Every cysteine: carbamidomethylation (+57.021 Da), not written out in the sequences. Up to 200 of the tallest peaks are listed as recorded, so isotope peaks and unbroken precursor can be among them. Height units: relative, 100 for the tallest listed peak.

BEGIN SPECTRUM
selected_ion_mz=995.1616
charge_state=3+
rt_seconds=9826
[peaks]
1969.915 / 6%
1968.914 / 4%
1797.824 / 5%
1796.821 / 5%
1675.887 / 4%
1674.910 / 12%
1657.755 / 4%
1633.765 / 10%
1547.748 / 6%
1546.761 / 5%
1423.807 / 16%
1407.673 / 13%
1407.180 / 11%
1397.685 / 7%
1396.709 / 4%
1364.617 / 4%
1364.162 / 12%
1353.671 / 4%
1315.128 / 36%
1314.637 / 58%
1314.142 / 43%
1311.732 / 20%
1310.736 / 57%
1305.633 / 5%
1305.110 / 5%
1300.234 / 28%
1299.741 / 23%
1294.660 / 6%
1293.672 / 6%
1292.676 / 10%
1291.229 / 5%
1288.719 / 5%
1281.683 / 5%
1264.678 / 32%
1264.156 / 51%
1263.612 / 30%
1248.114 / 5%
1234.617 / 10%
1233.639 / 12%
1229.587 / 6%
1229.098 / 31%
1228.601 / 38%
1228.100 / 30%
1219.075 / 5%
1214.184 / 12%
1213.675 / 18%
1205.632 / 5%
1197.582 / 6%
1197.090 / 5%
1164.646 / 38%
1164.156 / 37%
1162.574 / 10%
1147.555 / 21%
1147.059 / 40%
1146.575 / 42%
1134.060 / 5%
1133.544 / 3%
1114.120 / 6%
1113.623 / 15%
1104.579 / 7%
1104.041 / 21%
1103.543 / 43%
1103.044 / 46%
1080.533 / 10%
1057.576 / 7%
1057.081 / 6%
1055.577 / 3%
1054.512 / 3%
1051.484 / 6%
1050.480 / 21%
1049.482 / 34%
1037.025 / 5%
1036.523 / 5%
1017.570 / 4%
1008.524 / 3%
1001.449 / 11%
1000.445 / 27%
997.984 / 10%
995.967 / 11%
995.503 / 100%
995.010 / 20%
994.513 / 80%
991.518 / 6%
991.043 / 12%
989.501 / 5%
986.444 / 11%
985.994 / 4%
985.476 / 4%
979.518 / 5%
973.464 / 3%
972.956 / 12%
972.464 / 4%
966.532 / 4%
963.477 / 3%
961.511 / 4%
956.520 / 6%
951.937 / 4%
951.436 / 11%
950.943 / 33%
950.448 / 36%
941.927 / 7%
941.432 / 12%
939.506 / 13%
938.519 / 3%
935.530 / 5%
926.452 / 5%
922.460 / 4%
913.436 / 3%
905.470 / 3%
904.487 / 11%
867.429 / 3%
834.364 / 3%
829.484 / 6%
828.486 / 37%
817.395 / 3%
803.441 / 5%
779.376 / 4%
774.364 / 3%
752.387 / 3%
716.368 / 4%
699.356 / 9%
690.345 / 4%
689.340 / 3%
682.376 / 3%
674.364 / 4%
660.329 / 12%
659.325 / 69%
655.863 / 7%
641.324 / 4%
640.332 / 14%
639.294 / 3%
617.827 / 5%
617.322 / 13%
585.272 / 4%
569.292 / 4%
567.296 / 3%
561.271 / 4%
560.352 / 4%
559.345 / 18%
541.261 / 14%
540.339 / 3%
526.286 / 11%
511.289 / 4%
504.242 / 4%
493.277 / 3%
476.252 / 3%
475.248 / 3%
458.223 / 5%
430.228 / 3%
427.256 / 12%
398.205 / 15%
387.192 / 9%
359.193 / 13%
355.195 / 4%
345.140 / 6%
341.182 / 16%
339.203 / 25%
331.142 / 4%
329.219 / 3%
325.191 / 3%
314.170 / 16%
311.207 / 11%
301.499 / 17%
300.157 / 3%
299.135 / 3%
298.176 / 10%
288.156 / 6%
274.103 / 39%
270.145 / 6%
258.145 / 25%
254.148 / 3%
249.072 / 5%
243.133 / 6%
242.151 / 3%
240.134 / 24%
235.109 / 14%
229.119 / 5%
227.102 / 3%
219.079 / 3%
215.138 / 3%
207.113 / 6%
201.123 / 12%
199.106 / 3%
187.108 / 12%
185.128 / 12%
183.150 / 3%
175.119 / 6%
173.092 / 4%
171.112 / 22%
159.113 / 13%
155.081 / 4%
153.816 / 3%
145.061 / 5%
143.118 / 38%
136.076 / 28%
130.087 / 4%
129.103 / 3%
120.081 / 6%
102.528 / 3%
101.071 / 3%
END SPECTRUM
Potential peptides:
#1 GISVTAYSPLGSPDRPWAKPEDPSLLDD, 90%
Molecular formula: C133H203N33O45
Calculated monoisotopic mass: 2982.4611 Da
Precursor error: +0.6 ppm
Matched intensity: 33%
Bond coverage: 14 of 27
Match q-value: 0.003
Protein: aldose reductase (AKR1B1, A0A8V0YJV4)
Position in protein: 330-357
Taxon: Gallus gallus
Measured neutral mass: 2982.463 Da
Termini: one end was not made by the enzyme
Order not fixed by the main ion series: G1-I2, G11-K19, P20-E21, P23-S24
Fragment assignments:
Imm-Y: 136.076
a2: 143.118
b2: 171.112
b3-H2O: 240.134
y2: 249.072
b3: 258.145
int(SVT-H2O): 270.145
int(SVT): 288.156
int(SPL): 298.176
b4-H2O: 339.203
int(KPE): 355.195
int(SVTA): 359.193
y4: 475.248
b6-H2O: 511.289
int(PSLLD): 526.286
y6-H2O: 641.324
y6: 659.325
y6 M+1: 660.329
b7-H2O: 674.364
y7: 774.364
parent-NH3+++: 989.501
y18++: 997.984
y9: 1000.445
y9 M+1: 1001.449
y19++: 1054.512
y20++: 1103.044
y20++ M+1: 1103.543
y20++ M+2: 1104.041
y21++: 1146.575
y22-H2O++: 1219.075
y22++: 1228.100
y22++ M+1: 1228.601
y22++ M+2: 1229.098
y23++: 1263.612
y24-H2O++: 1305.110
y24-NH3++: 1305.633
y24++: 1314.142
y24++ M+1: 1314.637
y24++ M+2: 1315.128
y26++: 1407.180
y26++ M+1: 1407.673

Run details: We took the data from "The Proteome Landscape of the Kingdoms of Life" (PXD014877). Experimental condition: organism: Gallus gallus; fraction: high-pH fraction 7. Peptides were generated by digestion with trypsin. Spectra from Q Exactive, fragmentation method HCD.